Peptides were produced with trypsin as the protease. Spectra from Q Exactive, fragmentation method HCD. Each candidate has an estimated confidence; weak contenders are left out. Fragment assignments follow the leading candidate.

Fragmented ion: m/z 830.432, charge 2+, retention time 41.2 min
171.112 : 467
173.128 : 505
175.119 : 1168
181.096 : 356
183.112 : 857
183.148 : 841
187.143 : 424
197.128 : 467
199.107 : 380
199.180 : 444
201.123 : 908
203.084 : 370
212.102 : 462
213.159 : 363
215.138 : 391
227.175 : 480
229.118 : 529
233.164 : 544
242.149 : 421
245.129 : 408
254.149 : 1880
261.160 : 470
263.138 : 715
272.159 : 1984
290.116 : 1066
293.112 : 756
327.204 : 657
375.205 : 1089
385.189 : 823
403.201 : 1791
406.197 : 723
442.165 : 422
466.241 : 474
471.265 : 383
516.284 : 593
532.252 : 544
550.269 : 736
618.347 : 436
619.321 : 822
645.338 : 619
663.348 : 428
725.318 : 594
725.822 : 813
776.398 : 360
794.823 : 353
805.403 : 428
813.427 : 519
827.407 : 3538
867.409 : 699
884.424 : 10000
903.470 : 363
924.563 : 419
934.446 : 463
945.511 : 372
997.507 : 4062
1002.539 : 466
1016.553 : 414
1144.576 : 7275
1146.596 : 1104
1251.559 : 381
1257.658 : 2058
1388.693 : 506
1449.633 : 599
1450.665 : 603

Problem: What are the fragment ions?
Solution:
y1 +R: 175.119
y3 +YQ: 466.241
y6 +PTY: 827.407
y7 +G: 884.424
y8 +L: 997.507
y9 +F: 1144.576
y10 +I: 1257.658
y11 +M: 1388.693
b2 +LS: 201.123
b3 +A: 272.159
b4 +M: 403.201
b5 +I: 516.284
b6 +F: 663.348
b2-H2O: 183.112
b3-H2O: 254.149
b4-H2O: 385.189
b6-H2O: 645.338
a2: 173.128
a4: 375.205
int(LG): 171.112
int(PT-H2O): 181.096
int(PT): 199.107
int(AM): 203.084
int(IF-CO): 233.164
int(MI): 245.129
int(IF): 261.160
int(SAM): 290.116

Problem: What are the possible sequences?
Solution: LSAMIFLGPTYYQR (firm)

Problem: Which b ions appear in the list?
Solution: b2, b3, b4, b5 and b6.

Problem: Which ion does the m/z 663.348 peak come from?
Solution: m/z 663.348 is due to b6, that is, the first 6 residues (LSAMIF), charge 1+.

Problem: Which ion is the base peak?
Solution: m/z 884.424 is labelled y7, which refers to the last 7 residues (GPTYYQR), charge 1+.

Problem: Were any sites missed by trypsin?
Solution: Count: 0.